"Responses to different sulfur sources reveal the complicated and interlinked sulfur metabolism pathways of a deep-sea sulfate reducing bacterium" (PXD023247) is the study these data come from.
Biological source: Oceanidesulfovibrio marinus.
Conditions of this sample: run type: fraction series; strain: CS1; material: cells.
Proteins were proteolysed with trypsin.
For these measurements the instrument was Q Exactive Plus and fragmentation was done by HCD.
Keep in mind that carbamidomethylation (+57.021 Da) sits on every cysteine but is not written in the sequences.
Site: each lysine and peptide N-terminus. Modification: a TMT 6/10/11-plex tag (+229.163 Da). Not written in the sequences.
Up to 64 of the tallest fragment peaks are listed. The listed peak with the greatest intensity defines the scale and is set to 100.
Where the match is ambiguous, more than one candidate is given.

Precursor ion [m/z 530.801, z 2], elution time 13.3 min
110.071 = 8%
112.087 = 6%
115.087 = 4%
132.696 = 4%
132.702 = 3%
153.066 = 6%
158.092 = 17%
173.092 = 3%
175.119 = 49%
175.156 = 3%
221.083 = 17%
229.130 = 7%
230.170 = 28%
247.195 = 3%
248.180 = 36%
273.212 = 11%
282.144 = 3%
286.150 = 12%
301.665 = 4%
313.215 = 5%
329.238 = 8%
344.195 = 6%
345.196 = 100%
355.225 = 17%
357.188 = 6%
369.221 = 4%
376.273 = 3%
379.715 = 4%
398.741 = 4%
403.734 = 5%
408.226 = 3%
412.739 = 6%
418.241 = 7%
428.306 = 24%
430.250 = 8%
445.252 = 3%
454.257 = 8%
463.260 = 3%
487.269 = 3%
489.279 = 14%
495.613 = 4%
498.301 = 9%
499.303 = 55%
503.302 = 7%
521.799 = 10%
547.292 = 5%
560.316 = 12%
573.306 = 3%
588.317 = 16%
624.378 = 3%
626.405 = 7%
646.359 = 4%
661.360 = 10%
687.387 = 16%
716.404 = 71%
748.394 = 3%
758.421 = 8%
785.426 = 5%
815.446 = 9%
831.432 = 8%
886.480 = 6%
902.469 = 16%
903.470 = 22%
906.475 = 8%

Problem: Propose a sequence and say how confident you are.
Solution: DGSVVAGAR
Probability correct: 98%

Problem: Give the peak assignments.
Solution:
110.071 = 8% n/a
112.087 = 6% R-NH3 immonium
115.087 = 4% n/a
132.696 = 4% n/a
132.702 = 3% n/a
153.066 = 6% n/a
158.092 = 17% y1-NH3
173.092 = 3% n/a
175.119 = 49% y1
175.156 = 3% n/a
221.083 = 17% n/a
229.130 = 7% y2-NH3
230.170 = 28% tag ion
247.195 = 3% n/a
248.180 = 36% n/a
273.212 = 11% n/a
282.144 = 3% n/a
286.150 = 12% y3-NH3
301.665 = 4% n/a
313.215 = 5% n/a
329.238 = 8% n/a
344.195 = 6% n/a
345.196 = 100% b1
355.225 = 17% n/a
357.188 = 6% y4-NH3
369.221 = 4% n/a
376.273 = 3% n/a
379.715 = 4% n/a
398.741 = 4% n/a
403.734 = 5% n/a
408.226 = 3% n/a
412.739 = 6% n/a
418.241 = 7% n/a
428.306 = 24% n/a
430.250 = 8% n/a
445.252 = 3% n/a
454.257 = 8% n/a
463.260 = 3% n/a
487.269 = 3% n/a
489.279 = 14% n/a
495.613 = 4% n/a
498.301 = 9% n/a
499.303 = 55% n/a
503.302 = 7% n/a
521.799 = 10% p-H2O++
547.292 = 5% n/a
560.316 = 12% n/a
573.306 = 3% n/a
588.317 = 16% b4
624.378 = 3% n/a
626.405 = 7% n/a
646.359 = 4% n/a
661.360 = 10% n/a
687.387 = 16% b5
716.404 = 71% y8
748.394 = 3% n/a
758.421 = 8% b6
785.426 = 5% n/a
815.446 = 9% b7
831.432 = 8% n/a
886.480 = 6% b8
902.469 = 16% n/a
903.470 = 22% n/a
906.475 = 8% n/a

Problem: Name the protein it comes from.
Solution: WD40 repeat domain-containing protein (DQK91_09075, A0A6P1ZGB4), residues 244 to 252 (not unique: other genes encoding it, 1).

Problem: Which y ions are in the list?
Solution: y1 and y8.